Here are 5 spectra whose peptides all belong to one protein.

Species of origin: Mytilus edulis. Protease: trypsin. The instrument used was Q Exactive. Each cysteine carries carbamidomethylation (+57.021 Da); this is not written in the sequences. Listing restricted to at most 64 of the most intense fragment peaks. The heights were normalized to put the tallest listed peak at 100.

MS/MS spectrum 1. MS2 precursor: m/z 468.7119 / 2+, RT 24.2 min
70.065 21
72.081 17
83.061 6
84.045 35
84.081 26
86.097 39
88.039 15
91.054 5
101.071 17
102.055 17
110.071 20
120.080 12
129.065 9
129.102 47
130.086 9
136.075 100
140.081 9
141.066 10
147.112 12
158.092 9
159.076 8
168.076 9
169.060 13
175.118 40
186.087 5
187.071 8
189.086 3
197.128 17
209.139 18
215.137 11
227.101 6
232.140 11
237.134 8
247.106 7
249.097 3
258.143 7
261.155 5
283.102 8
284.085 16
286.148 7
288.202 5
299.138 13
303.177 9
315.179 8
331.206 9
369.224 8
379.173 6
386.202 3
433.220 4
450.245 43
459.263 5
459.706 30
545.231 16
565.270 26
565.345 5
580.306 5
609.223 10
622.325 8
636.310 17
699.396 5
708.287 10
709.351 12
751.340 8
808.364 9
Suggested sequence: QGDADFQR
How sure: 0.99
Ions assigned: {"84.045": "immonium Q-NH3", "88.039": "immonium D", "101.071": "a1", "120.080": "immonium F", "158.092": "a2", "168.076": "b2-H2O", "169.060": "b2-NH3", "175.118": "y1", "186.087": "b2", "283.102": "b3-H2O", "284.085": "b3-NH3", "286.148": "y2-NH3", "303.177": "y2", "433.220": "y3-NH3", "450.245": "y3", "459.706": "p-H2O^2+", "565.270": "y4", "636.310": "y5", "751.340": "y6", "808.364": "y7"}

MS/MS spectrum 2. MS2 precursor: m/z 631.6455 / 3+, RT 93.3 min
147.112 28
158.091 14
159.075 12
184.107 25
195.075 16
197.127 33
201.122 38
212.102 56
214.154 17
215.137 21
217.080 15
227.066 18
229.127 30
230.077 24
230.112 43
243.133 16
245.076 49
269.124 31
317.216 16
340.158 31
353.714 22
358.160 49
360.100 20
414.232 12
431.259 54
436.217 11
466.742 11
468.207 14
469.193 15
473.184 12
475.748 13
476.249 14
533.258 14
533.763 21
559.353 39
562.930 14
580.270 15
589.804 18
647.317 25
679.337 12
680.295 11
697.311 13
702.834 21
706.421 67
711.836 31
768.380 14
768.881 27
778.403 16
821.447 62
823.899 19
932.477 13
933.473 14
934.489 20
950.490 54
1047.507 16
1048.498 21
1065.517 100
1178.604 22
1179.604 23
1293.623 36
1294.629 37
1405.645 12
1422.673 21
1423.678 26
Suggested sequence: AGTQIEDIDEDFKNGLK
How sure: 0.99
Ions assigned: {"147.112": "y1", "159.075": "int GT", "212.102": "b3-H2O", "215.137": "int IE-CO", "217.080": "int ED-CO", "227.066": "int ED-H2O", "230.112": "b3", "243.133": "int IE", "245.076": "int ED", "317.216": "y3", "340.158": "b4-H2O", "353.714": "y6^2+", "358.160": "int IED", "360.100": "int DED", "414.232": "y4-NH3", "431.259": "y4", "466.742": "y8-H2O^2+", "473.184": "int EDID", "475.748": "y8^2+", "476.249": "y8^2+ 13C", "533.258": "y9^2+", "559.353": "y5", "589.804": "y10^2+", "647.317": "y11^2+", "697.311": "b7-H2O", "702.834": "y12-H2O^2+", "706.421": "y6", "711.836": "y12^2+", "768.380": "y13^2+", "821.447": "y7", "823.899": "y14-NH3^2+", "932.477": "y8-H2O", "933.473": "y8-H2O 13C", "950.490": "y8", "1047.507": "y9-H2O", "1048.498": "y9-NH3", "1065.517": "y9", "1178.604": "y10", "1179.604": "y10 13C", "1293.623": "y11", "1294.629": "y11 13C", "1405.645": "y12-NH3", "1422.673": "y12", "1423.678": "y12 13C"}
Likely co-fragmented peptide: DNVGVVVFGNDK, charge 2, m/z 631.82; its peaks: b2 230.077, y5 580.270, y6 679.337, y7 778.403, y9 934.489

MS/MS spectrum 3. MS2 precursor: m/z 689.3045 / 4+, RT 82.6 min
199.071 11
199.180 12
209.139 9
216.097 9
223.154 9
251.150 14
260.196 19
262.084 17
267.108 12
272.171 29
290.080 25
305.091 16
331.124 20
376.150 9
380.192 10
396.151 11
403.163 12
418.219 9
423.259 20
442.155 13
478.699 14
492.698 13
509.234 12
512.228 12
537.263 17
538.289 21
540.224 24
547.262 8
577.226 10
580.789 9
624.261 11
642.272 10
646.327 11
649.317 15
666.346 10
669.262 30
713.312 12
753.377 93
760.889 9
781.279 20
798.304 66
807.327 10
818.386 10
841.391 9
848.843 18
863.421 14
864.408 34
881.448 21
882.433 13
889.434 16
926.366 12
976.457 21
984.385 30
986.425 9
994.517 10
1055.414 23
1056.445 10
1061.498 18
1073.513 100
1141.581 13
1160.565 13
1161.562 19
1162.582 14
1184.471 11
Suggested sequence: CEIHEEWAEGKEDM[+15.9949]LQSQDYLK
How sure: 0.99
Ions assigned: {"216.097": "int QS", "223.154": "int IH-CO", "251.150": "int IH", "260.196": "y2", "262.084": "a2", "267.108": "int HE", "290.080": "b2", "331.124": "int SQD", "376.150": "int DM[+15.9949]L", "380.192": "int EIH", "396.151": "int HEE", "403.163": "b3", "423.259": "y3", "492.698": "b7^2+", "509.234": "int EIHE", "512.228": "a4", "538.289": "y4", "540.224": "b4", "649.317": "y5-NH3", "666.346": "y5", "669.262": "b5", "753.377": "y6", "798.304": "b6", "807.327": "b13^2+", "841.391": "y14-H2O^2+", "863.421": "y7-H2O", "864.408": "y7-NH3", "984.385": "b7", "994.517": "y8", "1055.414": "b8", "1184.471": "b9"}

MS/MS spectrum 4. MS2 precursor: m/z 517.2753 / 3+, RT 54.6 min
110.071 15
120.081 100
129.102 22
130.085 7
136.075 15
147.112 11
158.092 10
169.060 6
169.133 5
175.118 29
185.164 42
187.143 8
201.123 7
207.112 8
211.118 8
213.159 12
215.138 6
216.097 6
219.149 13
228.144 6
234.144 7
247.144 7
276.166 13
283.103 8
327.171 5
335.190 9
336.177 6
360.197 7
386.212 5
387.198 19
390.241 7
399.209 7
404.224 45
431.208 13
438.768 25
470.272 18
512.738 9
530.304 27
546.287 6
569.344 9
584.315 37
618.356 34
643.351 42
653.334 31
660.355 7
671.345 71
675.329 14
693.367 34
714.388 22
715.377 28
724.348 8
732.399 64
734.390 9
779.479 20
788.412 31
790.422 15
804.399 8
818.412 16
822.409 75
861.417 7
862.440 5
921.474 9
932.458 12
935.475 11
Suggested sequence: ARLENSFNTLQTR
How sure: 0.99
Ions assigned: {"120.081": "immonium F", "158.092": "y1-NH3", "175.118": "y1", "187.143": "int TL-CO", "211.118": "b2-NH3", "215.138": "int TL", "216.097": "int NT", "228.144": "b2", "276.166": "y2", "327.171": "b6-H2O^2+", "336.177": "b6^2+", "386.212": "y3-H2O", "387.198": "y3-NH3", "404.224": "y3", "470.272": "b4", "584.315": "b5", "618.356": "y5", "643.351": "a6", "653.334": "b6-H2O", "671.345": "b6", "714.388": "y6-H2O", "715.377": "y6-NH3", "732.399": "y6", "790.422": "a7", "818.412": "b7", "862.440": "y7-NH3", "932.458": "b8"}

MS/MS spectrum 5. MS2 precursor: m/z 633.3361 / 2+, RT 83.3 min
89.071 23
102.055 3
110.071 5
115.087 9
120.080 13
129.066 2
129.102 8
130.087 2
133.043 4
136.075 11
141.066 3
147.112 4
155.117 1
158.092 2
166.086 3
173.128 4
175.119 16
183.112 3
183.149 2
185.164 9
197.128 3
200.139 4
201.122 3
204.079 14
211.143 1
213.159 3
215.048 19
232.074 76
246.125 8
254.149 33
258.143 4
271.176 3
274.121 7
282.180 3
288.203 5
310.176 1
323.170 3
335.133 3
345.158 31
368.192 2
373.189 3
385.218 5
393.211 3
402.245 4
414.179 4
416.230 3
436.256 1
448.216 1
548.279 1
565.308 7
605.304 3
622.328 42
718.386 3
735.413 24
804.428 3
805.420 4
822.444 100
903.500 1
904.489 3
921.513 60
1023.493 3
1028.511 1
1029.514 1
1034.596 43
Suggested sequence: ACLVSLGYNIR
How sure: 0.99
Ions assigned: {"133.043": "immonium C(cam)", "136.075": "immonium Y", "158.092": "y1-NH3", "173.128": "int SL-CO", "175.119": "y1", "183.112": "int SL-H2O", "185.164": "int LV-CO", "201.122": "int SL", "204.079": "a2", "213.159": "int LV", "232.074": "b2", "246.125": "int CL-CO", "258.143": "int SLG", "271.176": "y2-NH3", "274.121": "int CL", "288.203": "y2", "335.133": "int GYN", "345.158": "b3", "373.189": "int CLV", "385.218": "y3-NH3", "402.245": "y3", "448.216": "int LGYN", "548.279": "y4-NH3", "565.308": "y4", "605.304": "y5-NH3", "622.328": "y5", "718.386": "y6-NH3", "735.413": "y6", "804.428": "y7-H2O", "805.420": "y7-NH3", "822.444": "y7", "903.500": "y8-H2O", "904.489": "y8-NH3", "921.513": "y8", "1034.596": "y9"}

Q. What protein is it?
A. F-actin cross-linking protein (MEDL_7186, A0A8S3Q5J1).

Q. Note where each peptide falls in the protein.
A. AGTQIEDIDEDFKNGLK (45-61), ARLENSFNTLQTR (329-341), CEIHEEWAEGKEDMLQSQDYLK (400-421), ACLVSLGYNIR (769-779), QGDADFQR (783-790).

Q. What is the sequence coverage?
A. 71 of 888 amino acid residues (8%).